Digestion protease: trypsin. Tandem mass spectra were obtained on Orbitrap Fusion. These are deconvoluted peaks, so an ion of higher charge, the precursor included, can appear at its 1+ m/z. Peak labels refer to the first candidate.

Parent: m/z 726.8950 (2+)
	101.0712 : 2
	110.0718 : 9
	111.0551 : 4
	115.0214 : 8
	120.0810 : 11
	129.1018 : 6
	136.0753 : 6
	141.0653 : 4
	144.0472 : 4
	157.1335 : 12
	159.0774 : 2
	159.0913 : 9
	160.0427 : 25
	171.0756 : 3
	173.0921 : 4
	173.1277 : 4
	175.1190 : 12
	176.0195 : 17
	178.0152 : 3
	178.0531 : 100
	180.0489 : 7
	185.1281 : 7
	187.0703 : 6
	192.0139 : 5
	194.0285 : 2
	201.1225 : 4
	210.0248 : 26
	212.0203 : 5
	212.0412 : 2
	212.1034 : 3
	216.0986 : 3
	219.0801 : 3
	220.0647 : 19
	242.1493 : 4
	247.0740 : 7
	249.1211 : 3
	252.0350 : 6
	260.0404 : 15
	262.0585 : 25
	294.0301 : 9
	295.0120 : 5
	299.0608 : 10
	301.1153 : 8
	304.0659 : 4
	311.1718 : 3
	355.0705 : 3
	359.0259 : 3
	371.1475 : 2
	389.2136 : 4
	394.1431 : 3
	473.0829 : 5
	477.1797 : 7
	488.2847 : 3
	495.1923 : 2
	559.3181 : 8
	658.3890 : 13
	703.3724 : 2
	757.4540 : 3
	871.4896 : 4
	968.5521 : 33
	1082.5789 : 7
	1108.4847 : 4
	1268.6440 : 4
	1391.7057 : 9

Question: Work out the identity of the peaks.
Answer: 968.55 is y(9), 658.39 is y(6), 175.12 is y(1), 157.13 is a(2), 301.12 is internal GEN, 559.32 is y(5), 185.13 is b(2), 1082.58 is y(10), 871.49 is y(8), 242.15 is b(3), 1268.64 is y(12), 389.21 is y(3), 757.45 is y(7), 488.28 is y(4), 311.17 is internal PNV

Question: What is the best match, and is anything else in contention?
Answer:
1. ALGENPNVVAVVDR, 99%

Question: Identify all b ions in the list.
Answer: b2 and b3.

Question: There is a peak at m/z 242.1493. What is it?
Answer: The ion observed at m/z 242.1493 is b(3). It represents the first 3 residues (ALG), charge 1+.